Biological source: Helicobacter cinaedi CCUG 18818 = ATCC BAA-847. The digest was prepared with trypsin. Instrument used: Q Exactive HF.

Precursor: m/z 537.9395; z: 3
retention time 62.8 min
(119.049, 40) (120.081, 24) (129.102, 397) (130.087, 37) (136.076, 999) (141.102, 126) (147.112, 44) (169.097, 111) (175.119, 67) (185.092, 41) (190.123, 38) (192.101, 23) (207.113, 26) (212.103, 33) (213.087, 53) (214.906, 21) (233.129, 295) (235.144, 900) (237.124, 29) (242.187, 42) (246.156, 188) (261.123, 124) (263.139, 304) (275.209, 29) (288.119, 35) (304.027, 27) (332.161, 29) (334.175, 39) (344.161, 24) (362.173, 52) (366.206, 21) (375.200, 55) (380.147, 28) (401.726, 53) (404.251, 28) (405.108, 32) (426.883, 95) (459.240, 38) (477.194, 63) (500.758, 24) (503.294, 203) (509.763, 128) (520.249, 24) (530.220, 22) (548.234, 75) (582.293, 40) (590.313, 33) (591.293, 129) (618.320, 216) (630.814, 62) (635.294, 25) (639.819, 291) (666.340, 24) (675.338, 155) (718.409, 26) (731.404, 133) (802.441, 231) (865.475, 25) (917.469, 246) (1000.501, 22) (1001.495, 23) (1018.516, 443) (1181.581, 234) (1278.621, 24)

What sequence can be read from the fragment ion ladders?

The precursor m/z of 537.9395 at charge 3+ translates to a neutral mass of 1610.797 Da.

Here is the y series, read from the C-terminus and starting from water plus a proton (19.018):
y1 175.119: +156.101 = R
y2 246.156: +71.037 = A
y3 375.200: +129.044 = E
y4 503.294: +128.094 = K
y5 618.320: +115.026 = D
y6 731.404: +113.084 = L/I
y7 802.441: +71.037 = A
y8 917.469: +115.028 = D
y9 1018.516: +101.047 = T
y10 1181.581: +163.065 = Y
y11 1278.621: +97.040 = P
What remains between the final y ion and the whole peptide (MH+)? 333.18 = a stretch of undetermined residues

With a proton (1.007) as the starting point, the b ladder from the N-terminus reads:
b2 263.139: +262.132 = possibly V + Y (order not shown)
b3 334.175: +71.036 = A

The steps fix [262.132]APYTDALDKEAR, where a mass stands for residues that they leave open. Any L could be I.

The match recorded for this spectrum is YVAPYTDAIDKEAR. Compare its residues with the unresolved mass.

262.132 Da is YV, whose residues add up to 262.132.
Its calculated mass is 1610.794 Da, and the precursor gives 1610.797.

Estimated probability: 99%
Peak identities: 136.076 -> Y immonium; 141.102 -> internal AP-CO; 169.097 -> internal AP; 175.119 -> y(1); 233.129 -> internal PY-CO; 235.144 -> a(2); 246.156 -> y(2); 261.123 -> internal PY; 263.139 -> b(2); 288.119 -> internal TDA; 332.161 -> internal APY; 334.175 -> b(3); 344.161 -> internal PYT-H2O; 362.173 -> internal PYT; 366.206 -> y(6)++; 375.200 -> y(3); 380.147 -> internal YTD; 401.726 -> y(7)++; 426.883 -> y(11)+++; 459.240 -> y(8)++; 477.194 -> internal PYTD; 500.758 -> y(9)-H2O++; 503.294 -> y(4); 509.763 -> y(9)++; 548.234 -> internal PYTDA; 582.293 -> y(10)-H2O++; 591.293 -> y(10)++; 618.320 -> y(5); 630.814 -> y(11)-H2O++; 639.819 -> y(11)++; 675.338 -> y(12)++; 731.404 -> y(6); 802.441 -> y(7); 917.469 -> y(8); 1000.501 -> y(9)-H2O; 1001.495 -> y(9)-NH3; 1018.516 -> y(9); 1181.581 -> y(10); 1278.621 -> y(11)